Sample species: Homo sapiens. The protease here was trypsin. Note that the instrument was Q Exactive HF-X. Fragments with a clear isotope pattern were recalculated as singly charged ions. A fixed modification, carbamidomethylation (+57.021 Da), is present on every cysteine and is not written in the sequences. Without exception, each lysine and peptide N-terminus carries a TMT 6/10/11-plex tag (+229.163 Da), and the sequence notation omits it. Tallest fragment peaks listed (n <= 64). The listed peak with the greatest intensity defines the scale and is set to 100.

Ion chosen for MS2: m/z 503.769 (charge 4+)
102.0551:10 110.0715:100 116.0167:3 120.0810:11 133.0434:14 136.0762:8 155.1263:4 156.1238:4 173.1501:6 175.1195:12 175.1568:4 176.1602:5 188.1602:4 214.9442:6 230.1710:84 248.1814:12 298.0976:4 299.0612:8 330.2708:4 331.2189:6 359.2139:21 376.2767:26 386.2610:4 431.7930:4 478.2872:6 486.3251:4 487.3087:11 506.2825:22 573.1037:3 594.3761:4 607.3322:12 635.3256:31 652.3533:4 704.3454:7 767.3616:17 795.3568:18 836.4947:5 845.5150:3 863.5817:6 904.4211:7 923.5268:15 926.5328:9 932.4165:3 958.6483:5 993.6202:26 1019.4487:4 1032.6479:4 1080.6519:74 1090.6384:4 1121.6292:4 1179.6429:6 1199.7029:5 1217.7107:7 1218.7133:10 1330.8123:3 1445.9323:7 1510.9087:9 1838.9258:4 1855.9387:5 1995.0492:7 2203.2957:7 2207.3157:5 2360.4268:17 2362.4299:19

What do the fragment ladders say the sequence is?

Neutral mass 2011.047 Da (precursor m/z 503.769, 4+).

y ions, from the C-terminus, starting at water plus a proton (19.018):
y1 376.2767: +357.2589 = K(+229.16)
y(n) 993.6202: +617.3435 = a gap (residues unknown)
y(n) 1080.6519: +87.0317 = S
y(n) 1217.7107: +137.0588 = H
Taking the last y ion from MH+ leaves 794.34 = a gap (residues unknown)

Series: b; read from: N-terminus; start: a proton (1.007):
b1 359.2139: +358.2066 = E with the terminal +229.16
b2 506.2825: +147.0686 = F
b3 635.3256: +129.0431 = E
b4 795.3568: +160.0312 = C(+57.02)
b5 932.4165: +137.0597 = H
b6 1019.4487: +87.0322 = S

Together the steps give EFECHS[617.3435]K, with each open stretch written as its mass.

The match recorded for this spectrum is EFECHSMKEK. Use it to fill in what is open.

617.3435 = MK[TMT6plex]E (calculated 617.341)
Calculated mass 2011.048 Da; observed 2011.047 Da.

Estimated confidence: secure
Assigned peaks:
- y1 +K, 376.2767
- y3++ +KE, 431.7930
- y4 +M, 993.6202
- y5 +S, 1080.6519
- y6 +H, 1217.7107
- b1 +E, 359.2139
- b2 +F, 506.2825
- b3 +E, 635.3256
- b4 +C, 795.3568
- b5 +H, 932.4165
- b6 +S, 1019.4487
- y2-H2O, 487.3087
- y6-H2O, 1199.7029
- a1, 331.2189
- a2, 478.2872
- a3, 607.3322
- a4, 767.3616
- a5, 904.4211
- int. CH, 298.0976
- immonium E, 102.0551
- immonium H, 110.0715
- immonium F, 120.0810
- immonium C(cam), 133.0434
- intact tag, 230.1710